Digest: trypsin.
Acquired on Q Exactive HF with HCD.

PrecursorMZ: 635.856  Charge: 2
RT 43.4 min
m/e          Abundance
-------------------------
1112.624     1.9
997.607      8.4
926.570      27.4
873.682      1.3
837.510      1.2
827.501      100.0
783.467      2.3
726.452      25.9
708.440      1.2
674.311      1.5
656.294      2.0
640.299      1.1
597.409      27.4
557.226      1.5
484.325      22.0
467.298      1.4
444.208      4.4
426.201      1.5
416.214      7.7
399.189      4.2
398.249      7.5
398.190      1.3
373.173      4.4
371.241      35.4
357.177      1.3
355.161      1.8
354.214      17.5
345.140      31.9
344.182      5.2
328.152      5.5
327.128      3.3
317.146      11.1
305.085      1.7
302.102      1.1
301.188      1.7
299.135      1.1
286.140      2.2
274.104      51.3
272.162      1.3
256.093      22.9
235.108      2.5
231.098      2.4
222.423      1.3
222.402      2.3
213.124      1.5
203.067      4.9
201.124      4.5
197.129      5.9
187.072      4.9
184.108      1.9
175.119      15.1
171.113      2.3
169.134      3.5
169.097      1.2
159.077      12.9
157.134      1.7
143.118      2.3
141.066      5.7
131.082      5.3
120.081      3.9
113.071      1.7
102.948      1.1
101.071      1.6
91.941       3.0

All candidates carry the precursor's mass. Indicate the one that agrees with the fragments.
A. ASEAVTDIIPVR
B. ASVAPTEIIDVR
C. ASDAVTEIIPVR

Choice C, ASDAVTEIIPVR.

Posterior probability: 99%
Fragment ions: 131.08 a2; 141.07 b2-H2O; 143.12 internal AV-CO; 159.08 b2; 169.13 internal PV-CO; 171.11 internal AV; 175.12 y1; 187.07 internal DA; 197.13 internal PV; 201.12 internal VT; 203.07 internal SD; 231.10 internal TE; 256.09 b3-H2O; 272.16 internal AVT; 274.10 b3; 286.14 internal DAV; 317.15 a4; 327.13 b4-H2O; 344.18 internal TEI; 345.14 b4; 354.21 y3-NH3; 371.24 y3; 373.17 internal SDAV; 416.21 a5; 426.20 b5-H2O; 444.21 b5; 467.30 y4-NH3; 484.33 y4; 597.41 y5; 656.29 b7-H2O; 708.44 y6-H2O; 726.45 y6; 827.50 y7; 926.57 y8; 997.61 y9; 1112.62 y10